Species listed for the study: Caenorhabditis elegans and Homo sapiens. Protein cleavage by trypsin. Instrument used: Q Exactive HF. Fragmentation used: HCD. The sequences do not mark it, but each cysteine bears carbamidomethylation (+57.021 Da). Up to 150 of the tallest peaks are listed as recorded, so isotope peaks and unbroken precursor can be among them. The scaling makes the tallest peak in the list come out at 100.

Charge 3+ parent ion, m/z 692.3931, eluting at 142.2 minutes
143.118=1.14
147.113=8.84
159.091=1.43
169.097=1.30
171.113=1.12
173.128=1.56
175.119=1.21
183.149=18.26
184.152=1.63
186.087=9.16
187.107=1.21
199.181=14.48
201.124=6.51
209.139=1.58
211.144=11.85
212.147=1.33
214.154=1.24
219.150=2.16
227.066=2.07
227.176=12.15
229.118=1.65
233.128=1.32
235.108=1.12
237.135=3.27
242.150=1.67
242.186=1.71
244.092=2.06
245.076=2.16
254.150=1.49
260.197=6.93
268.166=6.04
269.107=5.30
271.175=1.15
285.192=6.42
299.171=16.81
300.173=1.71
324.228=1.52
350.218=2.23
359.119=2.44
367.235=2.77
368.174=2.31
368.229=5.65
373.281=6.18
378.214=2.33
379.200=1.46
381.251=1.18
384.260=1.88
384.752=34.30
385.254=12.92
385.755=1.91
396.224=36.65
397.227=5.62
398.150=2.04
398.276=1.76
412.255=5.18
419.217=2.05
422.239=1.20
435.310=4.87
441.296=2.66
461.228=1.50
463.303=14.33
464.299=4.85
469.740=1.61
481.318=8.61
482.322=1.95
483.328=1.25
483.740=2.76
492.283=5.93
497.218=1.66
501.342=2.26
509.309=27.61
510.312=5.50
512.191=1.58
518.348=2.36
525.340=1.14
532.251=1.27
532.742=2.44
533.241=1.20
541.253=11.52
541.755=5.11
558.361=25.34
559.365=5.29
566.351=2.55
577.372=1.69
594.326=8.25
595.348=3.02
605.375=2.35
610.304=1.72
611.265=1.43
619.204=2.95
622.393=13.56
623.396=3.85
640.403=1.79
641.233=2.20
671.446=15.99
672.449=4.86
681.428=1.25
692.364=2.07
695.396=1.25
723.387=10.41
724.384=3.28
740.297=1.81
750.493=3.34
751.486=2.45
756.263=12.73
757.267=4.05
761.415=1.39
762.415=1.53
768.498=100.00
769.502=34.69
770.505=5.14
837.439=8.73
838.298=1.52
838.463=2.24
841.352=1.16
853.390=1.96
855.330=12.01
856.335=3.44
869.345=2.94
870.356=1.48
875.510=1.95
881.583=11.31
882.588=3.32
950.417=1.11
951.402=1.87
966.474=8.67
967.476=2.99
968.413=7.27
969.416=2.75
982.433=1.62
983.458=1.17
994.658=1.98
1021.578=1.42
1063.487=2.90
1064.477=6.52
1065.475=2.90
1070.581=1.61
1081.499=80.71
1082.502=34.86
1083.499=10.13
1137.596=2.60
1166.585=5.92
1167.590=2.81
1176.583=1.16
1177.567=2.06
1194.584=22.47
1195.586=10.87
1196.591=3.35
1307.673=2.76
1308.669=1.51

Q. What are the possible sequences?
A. ILVHMENEDILPLGQILK - 0.99

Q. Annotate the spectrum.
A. 768.50 is y7, 1081.50 is b9, 396.22 is int(PLGQ), 1082.50 is b9 13C, 769.50 is y7 13C, 384.75 is y7(2+), 509.31 is int(PLGQI), 558.36 is y5, 1194.58 is b10, 183.15 is int(LP-CO), 299.17 is int(LGQ), 671.45 is y6, 199.18 is a2, 463.30 is b4, 622.39 is int(PLGQIL), 385.25 is y7(2+) 13C, 227.18 is b2, 211.14 is int(LP), 541.25 is b9(2+), 881.58 is y8, 1195.59 is b10 13C, 723.39 is b6, 1083.50 is b9 13C2, 186.09 is int(GQ), 147.11 is y1, 966.47 is b8, 260.20 is y2, 1064.48 is b9-NH3, 201.12 is int(DI-CO), 373.28 is y3, 268.17 is int(PLG), 1166.59 is a10, 397.23 is int(PLGQ) 13C, 510.31 is int(PLGQI) 13C, 269.11 is int(HM), 559.37 is y5 13C, 412.26 is int(LGQI), 770.51 is y7 13C2, 541.76 is b9(2+) 13C, 435.31 is a4, 672.45 is y6 13C, 623.40 is int(PLGQIL) 13C, 1196.59 is b10 13C2, 882.59 is y8 13C, 724.38 is b6 13C, 237.14 is int(VH), 967.48 is b8 13C, 1063.49 is b9-H2O, 1065.48 is b9-NH3 13C, 1167.59 is a10 13C, 483.74 is b8(2+), 1307.67 is b11, 441.30 is y8(2+), 359.12 is int(NED), 532.74 is b9-NH3(2+), 368.17 is int(VHM), 501.34 is y4, 350.22 is int(LVH), 245.08 is int(ED), 227.07 is int(ED-H2O), 244.09 is int(EN), 1177.57 is b10-NH3, 419.22 is b7(2+), 398.15 is int(HME), 994.66 is y9, 385.76 is y7(2+) 13C2, 242.19 is y2-H2O, 300.17 is int(LGQ) 13C, 242.15 is int(QI), 497.22 is int(VHME), 229.12 is int(DI), 184.15 is int(LP-CO) 13C, 209.14 is int(VH-CO), 512.19 is int(HMEN), 324.23 is int(ILP), 1308.67 is b11 13C, 212.15 is int(LP) 13C, 532.25 is b9-H2O(2+), 483.33 is y4-H2O, 695.40 is a6, 214.15 is int(QI-CO), 533.24 is b9-NH3(2+) 13C, 381.25 is int(LPLG), 1176.58 is b10-H2O, 143.12 is int(LG-CO), 171.11 is int(LG)

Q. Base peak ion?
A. At m/z 768.498 the ion is y7, which denotes the last 7 residues (PLGQILK), charge 1+.

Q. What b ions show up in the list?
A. b2, b4, b6, b7, b8, b9, b10 and b11.

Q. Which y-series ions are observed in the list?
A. y1, y2, y3, y4, y5, y6, y7, y8 and y9.